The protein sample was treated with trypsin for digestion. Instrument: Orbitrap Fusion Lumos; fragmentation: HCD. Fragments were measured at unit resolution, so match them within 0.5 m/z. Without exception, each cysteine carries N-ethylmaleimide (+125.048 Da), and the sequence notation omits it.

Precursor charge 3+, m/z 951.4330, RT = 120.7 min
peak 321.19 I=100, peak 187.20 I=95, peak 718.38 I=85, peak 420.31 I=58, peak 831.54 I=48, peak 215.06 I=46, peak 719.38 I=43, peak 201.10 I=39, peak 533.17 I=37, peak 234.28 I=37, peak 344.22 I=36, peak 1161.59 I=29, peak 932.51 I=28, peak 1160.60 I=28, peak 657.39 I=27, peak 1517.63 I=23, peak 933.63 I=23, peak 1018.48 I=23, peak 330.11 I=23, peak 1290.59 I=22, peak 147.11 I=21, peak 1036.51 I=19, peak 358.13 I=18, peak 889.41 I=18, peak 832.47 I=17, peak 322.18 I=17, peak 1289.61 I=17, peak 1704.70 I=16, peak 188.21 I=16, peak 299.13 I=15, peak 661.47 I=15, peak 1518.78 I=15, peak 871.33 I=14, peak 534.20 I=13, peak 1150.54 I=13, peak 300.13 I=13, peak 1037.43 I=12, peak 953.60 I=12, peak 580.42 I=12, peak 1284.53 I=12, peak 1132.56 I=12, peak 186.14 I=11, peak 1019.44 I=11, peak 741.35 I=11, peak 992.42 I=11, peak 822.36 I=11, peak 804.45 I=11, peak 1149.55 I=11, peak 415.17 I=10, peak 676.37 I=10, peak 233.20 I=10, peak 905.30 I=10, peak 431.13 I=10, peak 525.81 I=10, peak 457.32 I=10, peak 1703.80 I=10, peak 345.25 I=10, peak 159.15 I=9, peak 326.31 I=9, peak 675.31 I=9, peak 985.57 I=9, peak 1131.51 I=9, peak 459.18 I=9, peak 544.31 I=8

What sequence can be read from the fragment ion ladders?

The neutral mass is 2851.277 Da for the 3+ precursor at m/z 951.4330.

y-ion series, C-terminus onward, starting at 19.018 (water plus a proton):
y1 147.11: +128.09 = K/Q
y2 234.28: +87.17 = S
y3 321.19: +86.91 = S
y4 420.31: +99.12 = V
y5 533.17: +112.86 = L/I
y6 661.47: +128.30 = K/Q
y7 718.38: +56.91 = G
y8 831.54: +113.16 = L/I
y9 932.51: +100.97 = T
y10 1160.60: +228.09 = C(+125.05)
y11 1289.61: +129.01 = E
y12 1517.63: +228.02 = C(+125.05)
y 1703.80: +186.17 = possibly W, or A + D, or E + G, or S + V
MH+ minus the last y ion: 1148.48 = an open gap

b series | from N-terminus | start H+ (1.007):
b2 215.06: +214.05 = possibly D + V, or L/I + T
b3 344.22: +129.16 = E
b4 457.32: +113.10 = L/I
b5 544.31: +86.99 = S
b 889.41: +345.10 = an open gap
b 1036.51: +147.10 = F
b 1149.55: +113.04 = L/I

So far the sequence reads [214.05]ELS[345.10]FL[186.17]CECTLG(K/Q)LVSS(K/Q), with masses in place of the unread parts. L is written for L/I.

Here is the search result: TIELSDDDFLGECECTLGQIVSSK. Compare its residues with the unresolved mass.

- TI: calculated 214.132, observed 214.05
- DDD: calculated 345.081, observed 345.10
- GE: calculated 186.064, observed 186.17
Total: 2851.278 Da calculated, 2851.277 Da from the precursor.

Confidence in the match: 0.99
Peaks accounted for: 147.11 y1, 234.28 y2, 321.19 y3, 420.31 y4, 533.17 y5, 661.47 y6, 718.38 y7, 831.54 y8, 932.51 y9, 1160.60 y10, 1289.61 y11, 1517.63 y12, 1703.80 y14, 215.06 b2, 344.22 b3, 457.32 b4, 544.31 b5, 889.41 b8, 1036.51 b9, 1149.55 b10, 871.33 b8-H2O, 1018.48 b9-H2O, 1131.51 b10-H2O, 187.20 a2, 534.20 y5 13C, 719.38 y7 13C, 832.47 y8 13C, 1019.44 b9-H2O 13C, 1037.43 b9 13C, 1518.78 y12 13C